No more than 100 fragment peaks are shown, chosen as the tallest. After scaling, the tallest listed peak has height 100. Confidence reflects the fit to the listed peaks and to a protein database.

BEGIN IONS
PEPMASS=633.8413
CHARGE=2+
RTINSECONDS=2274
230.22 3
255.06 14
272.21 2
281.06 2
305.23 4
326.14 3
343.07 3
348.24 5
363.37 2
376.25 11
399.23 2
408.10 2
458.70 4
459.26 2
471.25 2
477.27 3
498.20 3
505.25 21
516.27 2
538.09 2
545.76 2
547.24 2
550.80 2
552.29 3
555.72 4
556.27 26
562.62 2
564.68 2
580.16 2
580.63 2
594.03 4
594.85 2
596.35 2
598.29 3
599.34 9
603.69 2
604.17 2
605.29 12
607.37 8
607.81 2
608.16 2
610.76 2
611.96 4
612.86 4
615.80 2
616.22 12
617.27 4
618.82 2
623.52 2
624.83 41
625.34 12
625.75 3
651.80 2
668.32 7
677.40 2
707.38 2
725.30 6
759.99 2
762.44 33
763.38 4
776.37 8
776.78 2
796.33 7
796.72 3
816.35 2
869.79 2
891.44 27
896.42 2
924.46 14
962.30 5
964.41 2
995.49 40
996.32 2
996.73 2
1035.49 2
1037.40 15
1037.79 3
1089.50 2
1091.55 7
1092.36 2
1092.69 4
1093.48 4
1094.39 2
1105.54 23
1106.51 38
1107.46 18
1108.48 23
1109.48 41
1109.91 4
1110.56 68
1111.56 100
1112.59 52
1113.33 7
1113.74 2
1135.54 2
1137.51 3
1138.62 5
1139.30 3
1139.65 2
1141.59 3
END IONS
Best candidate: [TMTpro]-AEYGAQAPR
Confidence in the match: 0.99
Runners-up: none close
Formula: C49[13C]7H88N14[15N]2O17
Error: -0.7 ppm
Explained intensity: 28%
Bond coverage: 7 of 8
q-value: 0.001
Source protein: AAA+ ATPase domain-containing protein (KY5_6468c, A0A291QJ01)
Residues: 474-482
Taxon: Streptomyces formicae
Residues the ladder does not order: P8-R9
Peak labels: 624.83 = parent-H2O 2+ | 995.49 = b7 | 762.44 = y7 | 891.44 = y8 | 505.25 = b2 | 924.46 = b6 | 255.06 = y2-NH3 | 376.25 = b1 | 599.34 = y6 | 796.33 = b5 | 668.32 = b3 | 725.30 = b4 | 348.24 = a1 | 763.38 = y7 M+1 | 326.14 = y3-NH3 | 477.27 = a2 | 996.32 = b7 M+1 | 272.21 = y2

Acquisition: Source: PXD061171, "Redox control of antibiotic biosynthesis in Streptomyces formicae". The sample was obtained from Streptomyces formicae. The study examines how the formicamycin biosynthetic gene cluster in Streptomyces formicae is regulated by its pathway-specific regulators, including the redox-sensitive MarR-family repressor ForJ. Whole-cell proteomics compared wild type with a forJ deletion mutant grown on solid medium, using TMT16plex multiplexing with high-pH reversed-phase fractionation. Experimental condition: material: whole-cell biomass; medium: SFM agar; time: 5 days growth. The protein sample was treated with trypsin for digestion. Run on Orbitrap Eclipse, fragmented with CID. Expect fragment mass errors of up to 0.5 m/z.